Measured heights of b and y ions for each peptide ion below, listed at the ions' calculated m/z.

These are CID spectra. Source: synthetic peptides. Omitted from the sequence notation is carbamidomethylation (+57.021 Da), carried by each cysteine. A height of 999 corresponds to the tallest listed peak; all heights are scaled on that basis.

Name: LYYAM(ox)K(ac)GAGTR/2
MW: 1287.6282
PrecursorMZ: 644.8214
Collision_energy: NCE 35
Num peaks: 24
276.167 50 y2
277.155 220 b2
316.180 20 y6^2
333.188 160 y3
389.697 60 y7^2
404.225 80 y4
425.216 10 y8^2
440.218 120 b3
443.212 10 b7^2
461.247 320 y5
506.748 999 y9^2
511.255 50 b4
557.766 10 b10^2
588.279 140 y10^2
631.352 230 y6
658.291 40 b5
778.388 190 y7
828.396 130 b6
849.425 350 y8
885.417 40 b7
956.455 140 b8
1012.488 380 y9
1013.476 260 b9
1114.524 60 b10

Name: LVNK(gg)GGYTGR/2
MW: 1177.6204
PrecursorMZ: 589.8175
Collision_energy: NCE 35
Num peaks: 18
213.160 40 b2
232.140 50 y2
327.203 40 b3
333.188 120 y3
426.720 110 y7^2
483.741 999 y8^2
496.251 70 y4
533.275 290 y9^2
553.273 150 y5
569.341 190 b4
610.294 739 y6
626.362 40 b5
683.383 30 b6
846.447 70 b7
852.432 140 y7
947.495 50 b8
966.475 240 y8
1004.516 20 b9

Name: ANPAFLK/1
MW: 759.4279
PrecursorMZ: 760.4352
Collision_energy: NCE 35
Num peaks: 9
260.197 20 y2
283.140 40 b3
354.177 100 b4
407.265 170 y3
478.302 20 y4
501.246 310 b5
575.355 999 y5
614.330 360 b6
689.398 30 y6

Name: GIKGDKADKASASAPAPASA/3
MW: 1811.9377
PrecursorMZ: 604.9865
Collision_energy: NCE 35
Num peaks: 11
345.177 130 y4
513.267 40 y6
571.812 20 b12^2
584.304 10 y7
615.328 20 b13^2
650.846 120 b14^2
699.373 20 b15^2
734.891 999 b16^2
783.418 20 b17^2
818.936 490 b18^2
862.452 40 b19^2

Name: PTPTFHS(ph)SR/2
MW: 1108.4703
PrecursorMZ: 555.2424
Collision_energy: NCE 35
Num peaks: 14
175.119 10 y1
199.108 40 b2
262.151 50 y2
407.666 380 y6^2
429.149 30 y3
456.192 380 y7^2
468.187 40 b8^2
506.716 999 y8^2
544.277 40 b5
566.208 20 y4
681.336 20 b6
713.277 10 y5
814.324 40 y6
911.377 100 y7

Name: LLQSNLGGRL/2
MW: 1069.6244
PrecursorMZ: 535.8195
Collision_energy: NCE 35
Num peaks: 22
227.175 210 b2
258.169 20 y5^2
288.203 50 y2
315.190 30 y6^2
345.224 190 y3
355.234 190 b3
358.706 30 y7^2
402.246 759 y4
422.735 999 y8^2
442.266 120 b4
470.272 989 b9^2
479.277 400 y9^2
515.330 340 y5
556.309 100 b5
629.373 200 y6
669.393 250 b6
716.405 739 y7
726.414 80 b7
783.436 20 b8
844.464 829 y8
939.537 40 b9
957.548 20 y9

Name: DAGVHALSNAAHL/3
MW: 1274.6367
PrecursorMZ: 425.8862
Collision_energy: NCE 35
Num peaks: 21
132.102 10 y1
187.071 130 b2
244.093 10 b3
263.143 20 y5^2
306.659 40 y6^2
332.674 40 b7^2
340.198 70 y3
376.190 40 b8^2
398.719 30 y8^2
411.235 90 y4
467.249 50 y9^2
468.730 40 b10^2
480.220 10 b5
516.783 80 y10^2
525.278 50 y5
545.294 999 y11^2
551.257 20 b6
572.778 40 b12^2
580.812 30 y12^2
612.310 60 y6
664.341 20 b7

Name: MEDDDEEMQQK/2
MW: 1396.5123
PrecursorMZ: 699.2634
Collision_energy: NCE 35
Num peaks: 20
261.090 180 b2
275.171 70 y2
376.117 80 b3
403.230 140 y3
491.144 120 b4
534.270 360 y4
569.222 30 y9^2
606.171 170 b5
633.743 110 y10^2
663.313 330 y5
735.214 90 b6
792.356 200 y6
864.256 170 b7
907.383 230 y7
995.297 140 b8
1022.410 230 y8
1123.355 130 b9
1137.436 999 y9
1251.414 120 b10
1266.479 120 y10

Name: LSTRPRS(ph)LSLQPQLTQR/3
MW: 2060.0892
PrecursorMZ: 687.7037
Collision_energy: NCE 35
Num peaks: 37
303.178 10 y2
356.217 20 b6^2
371.714 70 y6^2
404.225 50 y3
435.743 20 y7^2
439.716 30 b7^2
458.272 110 b4
492.285 10 y8^2
496.258 70 b8^2
517.309 60 y4
535.801 20 y9^2
539.774 70 b9^2
555.325 20 b5
592.343 20 y10^2
596.316 110 b10^2
645.368 110 y5
660.345 999 b11^2
675.842 190 y11^2
711.426 10 b6
742.421 739 y6
753.893 80 y12^2
772.901 30 b13^2
802.419 110 y13^2
829.443 30 b14^2
870.479 130 y7
878.424 10 b7
879.967 10 b15^2
880.470 10 y14^2
930.994 30 y15^2
943.996 40 b16^2
974.510 20 y16^2
983.563 90 y8
991.508 20 b8
1070.595 60 y9
1183.679 30 y10
1191.625 20 b10
1319.683 20 b11

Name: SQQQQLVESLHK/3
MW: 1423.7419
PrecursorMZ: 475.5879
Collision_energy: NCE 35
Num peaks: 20
147.113 12 y1
199.132 62 y3^2
216.098 296 b2
284.172 25 y2
307.169 25 y5^2
344.156 37 b3
356.703 49 y6^2
397.256 25 y3
413.245 62 y7^2
484.288 99 y4
541.304 247 y9^2
600.274 173 b5
605.333 999 y10^2
613.330 419 y5
639.826 62 b11^2
669.362 25 y11^2
712.399 247 y6
713.358 259 b6
825.483 49 y7
953.541 12 y8

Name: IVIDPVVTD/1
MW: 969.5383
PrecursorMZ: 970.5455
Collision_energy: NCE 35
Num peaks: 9
441.271 40 b4
530.282 370 y5
538.324 30 b5
637.392 300 b6
645.309 150 y6
736.460 999 b7
758.393 110 y7
837.508 579 b8
857.461 30 y8

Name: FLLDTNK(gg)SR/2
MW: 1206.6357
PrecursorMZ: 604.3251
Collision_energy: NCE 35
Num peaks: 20
175.119 30 y1
261.160 519 b2
262.151 240 y2
360.193 60 y5^2
374.244 110 b3
417.707 70 y6^2
474.249 999 y7^2
489.271 190 b4
504.289 150 y3
517.269 40 b8^2
530.791 250 y8^2
590.318 150 b5
618.332 220 y4
704.361 50 b6
719.379 440 y5
834.406 719 y6
946.499 150 b7
947.490 799 y7
1033.531 60 b8
1060.575 10 y8